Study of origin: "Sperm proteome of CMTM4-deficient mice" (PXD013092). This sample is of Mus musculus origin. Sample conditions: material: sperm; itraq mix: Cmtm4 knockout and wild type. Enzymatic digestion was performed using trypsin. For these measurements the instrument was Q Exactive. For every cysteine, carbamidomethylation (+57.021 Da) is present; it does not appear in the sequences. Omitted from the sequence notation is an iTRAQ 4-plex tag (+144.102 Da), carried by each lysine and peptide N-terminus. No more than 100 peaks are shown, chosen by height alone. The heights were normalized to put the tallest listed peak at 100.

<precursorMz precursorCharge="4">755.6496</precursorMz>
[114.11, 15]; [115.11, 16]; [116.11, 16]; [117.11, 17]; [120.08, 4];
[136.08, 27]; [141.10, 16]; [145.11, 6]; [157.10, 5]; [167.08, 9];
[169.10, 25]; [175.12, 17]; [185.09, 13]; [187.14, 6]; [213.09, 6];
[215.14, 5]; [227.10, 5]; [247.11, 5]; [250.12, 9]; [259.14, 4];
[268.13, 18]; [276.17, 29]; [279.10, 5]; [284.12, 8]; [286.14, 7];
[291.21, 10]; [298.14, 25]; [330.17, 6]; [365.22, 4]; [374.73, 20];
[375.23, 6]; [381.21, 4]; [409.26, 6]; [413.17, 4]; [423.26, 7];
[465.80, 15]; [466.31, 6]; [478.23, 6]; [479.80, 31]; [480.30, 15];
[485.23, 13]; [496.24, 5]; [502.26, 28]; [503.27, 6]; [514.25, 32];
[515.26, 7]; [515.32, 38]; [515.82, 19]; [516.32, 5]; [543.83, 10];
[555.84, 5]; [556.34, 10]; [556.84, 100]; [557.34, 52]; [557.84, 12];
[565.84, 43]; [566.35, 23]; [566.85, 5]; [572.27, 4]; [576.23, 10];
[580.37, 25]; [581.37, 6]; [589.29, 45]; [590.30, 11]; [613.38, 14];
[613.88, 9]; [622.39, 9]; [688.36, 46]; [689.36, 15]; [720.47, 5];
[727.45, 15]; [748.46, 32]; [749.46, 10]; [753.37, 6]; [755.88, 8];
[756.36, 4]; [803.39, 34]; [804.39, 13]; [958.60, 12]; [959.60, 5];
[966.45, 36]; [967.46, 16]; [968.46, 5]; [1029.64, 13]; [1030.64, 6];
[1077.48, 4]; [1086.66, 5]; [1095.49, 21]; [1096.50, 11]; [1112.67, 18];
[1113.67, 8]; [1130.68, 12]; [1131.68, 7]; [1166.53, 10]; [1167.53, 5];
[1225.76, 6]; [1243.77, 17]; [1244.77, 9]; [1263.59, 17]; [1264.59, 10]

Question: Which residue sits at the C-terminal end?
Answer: Arginine [R].

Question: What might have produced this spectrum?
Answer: YKPAPLATLPSTLDPAEYDVSPETR
ID confidence: almost certain, 99%
Not ruled out: n/a

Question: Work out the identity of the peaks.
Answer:
  114.11 reporter ion
  115.11 reporter ion
  116.11 reporter ion
  117.11 reporter ion
  136.08 imm(Y)
  141.10 int PA-CO
  145.11 tag ion
  157.10 int PS-CO
  167.08 int PS-H2O
  169.10 int PA
  175.12 y1
  185.09 int PS
  187.14 int TL-CO
  213.09 int DP
  215.14 int TL
  227.10 int PE
  259.14 y2-NH3
  268.13 int PST-H2O
  276.17 y2
  279.10 int YD
  284.12 int DPA
  286.14 int PST
  298.14 int PAE
  330.17 int TLD
  374.73 b4++
  375.23 b4++ isotope
  413.17 int DPAE
  423.26 b5++
  479.80 b6++
  480.30 b6++ isotope
  485.23 y4-NH3
  502.26 y4
  503.27 y4 isotope
  514.25 int PSTLD
  515.26 int PSTLD isotope
  515.32 b7++
  515.82 b7++ isotope
  516.32 b7++ 2nd isotope
  556.84 b8-H2O++
  557.34 b8-H2O++ isotope
  557.84 b8-H2O++ 2nd isotope
  565.84 b8++
  566.35 b8++ isotope
  566.85 b8++ 2nd isotope
  572.27 y5-NH3
  576.23 int PAEYD
  580.37 b2
  581.37 b2 isotope
  589.29 y5
  590.30 y5 isotope
  613.38 b9-H2O++
  613.88 b9-H2O++ isotope
  622.39 b9++
  688.36 y6
  689.36 y6 isotope
  720.47 a4
  748.46 b4
  749.46 b4 isotope
  803.39 y7
  804.39 y7 isotope
  958.60 b6
  959.60 b6 isotope
  966.45 y8
  967.46 y8 isotope
  968.46 y8 2nd isotope
  1029.64 b7
  1030.64 b7 isotope
  1077.48 y9-H2O
  1095.49 y9
  1096.50 y9 isotope
  1112.67 b8-H2O
  1113.67 b8-H2O isotope
  1130.68 b8
  1131.68 b8 isotope
  1166.53 y10
  1167.53 y10 isotope
  1225.76 b9-H2O
  1243.77 b9
  1244.77 b9 isotope
  1263.59 y11
  1264.59 y11 isotope

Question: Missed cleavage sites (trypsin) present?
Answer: No missed sites.

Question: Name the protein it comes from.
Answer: NADH dehydrogenase [ubiquinone] 1 beta subcomplex subunit 4 (Ndufb4, Q9CQC7), residues 6 to 30.